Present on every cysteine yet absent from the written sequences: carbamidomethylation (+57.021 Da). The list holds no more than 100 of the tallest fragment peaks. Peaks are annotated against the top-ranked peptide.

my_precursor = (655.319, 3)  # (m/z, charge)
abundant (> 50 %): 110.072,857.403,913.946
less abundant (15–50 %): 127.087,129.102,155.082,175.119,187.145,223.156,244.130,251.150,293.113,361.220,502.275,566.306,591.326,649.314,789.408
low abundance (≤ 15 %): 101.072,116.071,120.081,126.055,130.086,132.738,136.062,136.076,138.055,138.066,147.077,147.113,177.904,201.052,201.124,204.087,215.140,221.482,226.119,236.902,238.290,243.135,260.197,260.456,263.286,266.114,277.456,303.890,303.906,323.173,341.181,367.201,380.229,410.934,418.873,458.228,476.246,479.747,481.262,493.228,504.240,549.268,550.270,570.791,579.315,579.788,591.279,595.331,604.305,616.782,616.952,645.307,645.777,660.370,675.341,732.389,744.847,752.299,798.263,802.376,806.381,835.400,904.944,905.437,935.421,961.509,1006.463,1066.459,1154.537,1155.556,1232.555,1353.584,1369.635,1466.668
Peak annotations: 101.072 is imm Q, 110.072 is imm H, 175.119 is y1, 187.145 is int. LT-CO, 215.140 is int. LT, 223.156 is a2, 251.150 is b2, 361.220 is y3, 476.246 is y4, 479.747 is b8++, 579.788 is b10++, 595.331 is b5, 604.305 is y5, 616.782 is y11++, 645.307 is b11++, 649.314 is p-H2O+++, 675.341 is y6, 732.389 is b6, 802.376 is b14++, 806.381 is y7, 857.403 is y15++, 904.944 is y16-H2O++, 905.437 is y16-NH3++, 913.946 is y16++, 935.421 is y8, 1006.463 is y9, 1232.555 is y11
First choice: HLTSRHPEAEMAQN[+0.9840]SVR
Match probability: 99%
PTMs: deamidation on N14
Molecular formula: C80H130N28O28S
Share of listed intensity explained: 55%
Bond coverage: 12 of 16
Measured neutral mass: 1962.935 Da

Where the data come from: organism=Homo sapiens. The sample: material: stimulated saliva; extract: LysC and trypsin digest; method: nano-LC C18 reversed phase, Q Exactive HF, top12 DDA HCD. Enzyme: trypsin. Method used for fragmentation: HCD.